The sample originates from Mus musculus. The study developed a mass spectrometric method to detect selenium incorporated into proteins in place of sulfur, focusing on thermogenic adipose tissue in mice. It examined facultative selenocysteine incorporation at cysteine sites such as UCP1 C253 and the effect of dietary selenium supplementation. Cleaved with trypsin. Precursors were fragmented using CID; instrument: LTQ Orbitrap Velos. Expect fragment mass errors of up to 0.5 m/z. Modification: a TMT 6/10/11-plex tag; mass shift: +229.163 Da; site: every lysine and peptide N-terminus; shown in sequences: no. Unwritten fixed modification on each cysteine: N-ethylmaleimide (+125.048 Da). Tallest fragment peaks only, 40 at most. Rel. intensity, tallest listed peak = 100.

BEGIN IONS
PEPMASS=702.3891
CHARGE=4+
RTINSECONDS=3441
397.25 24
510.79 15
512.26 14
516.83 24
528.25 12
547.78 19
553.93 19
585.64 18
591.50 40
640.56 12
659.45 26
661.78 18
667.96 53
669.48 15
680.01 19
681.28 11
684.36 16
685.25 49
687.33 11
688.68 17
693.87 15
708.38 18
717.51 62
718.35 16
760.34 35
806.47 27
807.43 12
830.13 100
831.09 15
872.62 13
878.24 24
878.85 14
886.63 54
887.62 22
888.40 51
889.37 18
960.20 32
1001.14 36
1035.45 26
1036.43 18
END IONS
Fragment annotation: 512.26 -> y(4), 516.83 -> b(7)^2+, 659.45 -> y(5), 667.96 -> y(18)^3+, 669.48 -> b(4), 680.01 -> b(11)-H2O^2+, 687.33 -> y(11)^2+, 708.38 -> b(12)-H2O^2+, 717.51 -> b(12)^2+, 760.34 -> y(6), 806.47 -> b(5), 807.43 -> b(5) isotope, 830.13 -> b(14)^2+, 886.63 -> b(15)^2+, 888.40 -> y(7), 889.37 -> y(7) isotope, 960.20 -> b(16)^2+, 1001.14 -> y(18)^2+, 1035.45 -> y(8), 1036.43 -> y(8) isotope
Proposed peptide: VIVQHPETVGSGPQLFQTFTVHR, firm
Calculated monoisotopic mass: 2805.5129 Da
Precursor mass error: +5.1 ppm
Cleavages seen: 10 of 22
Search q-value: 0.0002
Source protein: BTB/POZ domain-containing protein KCTD3 (Kctd3, Q8BFX3)
Precursor neutral mass: 2805.527 Da